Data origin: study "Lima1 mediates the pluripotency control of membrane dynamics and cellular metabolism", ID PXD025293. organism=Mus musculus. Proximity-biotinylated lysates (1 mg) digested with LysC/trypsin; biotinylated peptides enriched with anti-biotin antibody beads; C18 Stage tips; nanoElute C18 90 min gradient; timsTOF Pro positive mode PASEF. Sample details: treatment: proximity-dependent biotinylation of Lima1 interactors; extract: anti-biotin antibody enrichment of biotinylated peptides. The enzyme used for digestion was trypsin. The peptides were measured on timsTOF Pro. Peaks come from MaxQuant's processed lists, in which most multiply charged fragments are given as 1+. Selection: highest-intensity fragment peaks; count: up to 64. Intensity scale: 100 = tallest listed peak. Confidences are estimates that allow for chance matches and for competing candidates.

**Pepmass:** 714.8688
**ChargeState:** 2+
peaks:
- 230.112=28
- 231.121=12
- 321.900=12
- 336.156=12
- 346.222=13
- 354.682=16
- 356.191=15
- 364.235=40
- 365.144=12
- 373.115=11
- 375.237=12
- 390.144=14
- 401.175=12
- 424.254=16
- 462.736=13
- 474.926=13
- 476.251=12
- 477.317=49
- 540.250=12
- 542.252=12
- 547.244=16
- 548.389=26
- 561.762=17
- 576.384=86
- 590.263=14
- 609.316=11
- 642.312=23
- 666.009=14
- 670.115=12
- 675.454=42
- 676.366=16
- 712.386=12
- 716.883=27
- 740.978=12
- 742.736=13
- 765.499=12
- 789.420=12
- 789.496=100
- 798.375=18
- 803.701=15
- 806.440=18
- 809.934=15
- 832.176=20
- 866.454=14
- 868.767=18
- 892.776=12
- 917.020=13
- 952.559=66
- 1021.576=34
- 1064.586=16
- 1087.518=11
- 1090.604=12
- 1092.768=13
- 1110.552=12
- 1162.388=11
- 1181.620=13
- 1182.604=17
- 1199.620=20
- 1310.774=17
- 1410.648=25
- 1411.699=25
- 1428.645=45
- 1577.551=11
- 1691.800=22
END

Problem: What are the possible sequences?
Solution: HLILVVNYSC[Carbamidomethyl]PN, 0.99

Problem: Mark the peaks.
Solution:
230.112,y2
346.222,b3-H2O
364.235,b3
365.144,NYS internal
373.115,y3-NH3
390.144,y3
476.251,VVNY internal
477.317,b4
548.389,a5
576.384,b5
675.454,b6
789.496,b7
952.559,b8
1021.576,b9-H2O
1181.620,b10-H2O
1182.604,b10-NH3
1199.620,b10

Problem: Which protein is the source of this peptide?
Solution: Probable ATP-dependent RNA helicase DDX46 (Ddx46, Q569Z5), residues 687 to 698.